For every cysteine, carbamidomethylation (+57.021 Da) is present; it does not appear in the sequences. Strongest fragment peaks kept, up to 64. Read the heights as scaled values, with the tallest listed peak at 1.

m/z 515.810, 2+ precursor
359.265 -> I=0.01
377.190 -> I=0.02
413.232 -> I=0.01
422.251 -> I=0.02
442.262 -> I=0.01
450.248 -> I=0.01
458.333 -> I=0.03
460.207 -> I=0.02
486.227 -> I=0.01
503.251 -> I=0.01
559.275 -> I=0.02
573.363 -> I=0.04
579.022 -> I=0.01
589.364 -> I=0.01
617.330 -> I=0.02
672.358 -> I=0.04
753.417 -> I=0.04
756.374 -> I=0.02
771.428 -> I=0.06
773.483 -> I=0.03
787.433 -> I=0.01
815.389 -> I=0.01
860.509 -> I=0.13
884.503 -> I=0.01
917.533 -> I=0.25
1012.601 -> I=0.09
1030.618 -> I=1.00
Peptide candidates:
- LGSK(+72.02)DVVIK (0.75)
Measured neutral mass: 1029.605 Da
Annotation: y3 at 359.265, y4 at 458.333, y5 at 573.363, y6 at 773.483, y7 at 860.509, y8 at 917.533, b6 at 672.358, b7 at 771.428, b8 at 884.503, y7-NH3^2+ at 422.251, b7-H2O at 753.417, parent at 1030.618, GSK(+72.02)D internal at 460.207

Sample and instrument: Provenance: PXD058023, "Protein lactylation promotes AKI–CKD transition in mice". The analysed material came from Mus musculus. Recorded for this sample: material: kidney. Digestion was done with trypsin. Source instrument: timsTOF Pro. Where isotope peaks gave a fragment's charge, it was converted to its singly charged m/z.